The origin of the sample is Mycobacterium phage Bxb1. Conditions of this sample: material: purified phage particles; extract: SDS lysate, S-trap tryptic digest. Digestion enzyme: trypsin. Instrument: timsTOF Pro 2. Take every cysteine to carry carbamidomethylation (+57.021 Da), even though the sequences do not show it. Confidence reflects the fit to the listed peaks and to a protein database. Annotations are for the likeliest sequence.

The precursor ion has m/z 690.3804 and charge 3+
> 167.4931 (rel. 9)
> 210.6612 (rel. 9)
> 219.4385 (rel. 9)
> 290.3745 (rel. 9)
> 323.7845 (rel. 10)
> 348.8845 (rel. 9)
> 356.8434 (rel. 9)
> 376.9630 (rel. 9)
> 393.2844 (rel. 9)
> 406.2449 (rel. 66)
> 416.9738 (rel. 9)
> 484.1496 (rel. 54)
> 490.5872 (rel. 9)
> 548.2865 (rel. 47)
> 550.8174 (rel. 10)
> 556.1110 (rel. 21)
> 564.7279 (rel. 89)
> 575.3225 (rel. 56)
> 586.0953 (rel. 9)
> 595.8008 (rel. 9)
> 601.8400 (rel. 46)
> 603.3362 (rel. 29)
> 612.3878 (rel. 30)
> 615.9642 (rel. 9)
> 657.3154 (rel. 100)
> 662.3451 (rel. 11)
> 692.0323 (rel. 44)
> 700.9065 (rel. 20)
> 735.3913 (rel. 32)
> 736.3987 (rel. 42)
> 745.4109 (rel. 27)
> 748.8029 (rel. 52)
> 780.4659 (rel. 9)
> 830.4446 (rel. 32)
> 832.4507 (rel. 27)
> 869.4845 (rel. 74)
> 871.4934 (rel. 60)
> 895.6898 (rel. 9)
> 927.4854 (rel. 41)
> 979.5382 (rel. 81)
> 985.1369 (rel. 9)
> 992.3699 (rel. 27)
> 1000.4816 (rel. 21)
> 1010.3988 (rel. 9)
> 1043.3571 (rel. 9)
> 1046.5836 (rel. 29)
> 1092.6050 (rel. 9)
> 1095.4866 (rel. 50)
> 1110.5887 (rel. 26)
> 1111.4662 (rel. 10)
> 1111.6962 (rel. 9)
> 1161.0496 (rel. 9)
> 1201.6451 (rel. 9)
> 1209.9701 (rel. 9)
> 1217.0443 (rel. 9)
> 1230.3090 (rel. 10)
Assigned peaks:
1046.5836: y10
869.4845: b8
1110.5887: b11 +GPS
603.3362: b12-H2O++
Sequence: DRLGNTLVGPSLTGIETVAR
Match confidence: 90%
Chemical formula: C88H153N27O30 | Calculated monoisotopic mass: 2068.1277 Da | Precursor error: -4.0 ppm | Matched intensity: 11% | Backbone bonds with an ion: 3 of 19 | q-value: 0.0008 | Source protein: Head-to-tail stopper (16, Q9B0A5) | Position in protein: 30-49 | Species: Mycobacterium phage | Precursor neutral mass: 2068.119 Da | Order taken from the database: D1-V8, G9-P10, L12-R20